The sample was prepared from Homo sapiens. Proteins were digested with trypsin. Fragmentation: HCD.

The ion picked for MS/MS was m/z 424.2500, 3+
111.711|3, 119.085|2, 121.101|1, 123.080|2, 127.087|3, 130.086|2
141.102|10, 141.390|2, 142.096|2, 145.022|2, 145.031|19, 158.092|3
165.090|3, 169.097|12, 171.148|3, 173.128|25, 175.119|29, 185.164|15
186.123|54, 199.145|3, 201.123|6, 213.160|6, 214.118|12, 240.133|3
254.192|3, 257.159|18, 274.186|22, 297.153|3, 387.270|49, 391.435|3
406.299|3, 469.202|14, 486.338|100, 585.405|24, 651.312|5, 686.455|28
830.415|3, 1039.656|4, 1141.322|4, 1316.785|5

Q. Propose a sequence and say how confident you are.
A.
1) NVGSAGVTVVIVR 90%

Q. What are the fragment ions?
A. {"158.092": "y(1)-NH3", "171.148": "internal-VV-CO", "173.128": "internal-VT-CO", "175.119": "y(1)", "185.164": "internal-VI-CO", "186.123": "a(2)", "199.145": "internal-VV", "201.123": "internal-VT", "213.160": "internal-VI", "214.118": "b(2)", "257.159": "y(2)-NH3", "274.186": "y(2)", "387.270": "y(3)", "469.202": "b(6)-NH3", "486.338": "y(4)", "585.405": "y(5)", "686.455": "y(6)"}

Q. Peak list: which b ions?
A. b2.

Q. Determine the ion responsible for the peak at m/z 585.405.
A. Assignment for m/z 585.405: y(5), i.e. the last 5 residues (VVIVR), charge 1+.

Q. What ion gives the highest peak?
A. The peak at m/z 486.338 belongs to y(4), i.e. the last 4 residues (VIVR), charge 1+.

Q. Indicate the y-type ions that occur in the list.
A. y1, y2, y3, y4, y5 and y6.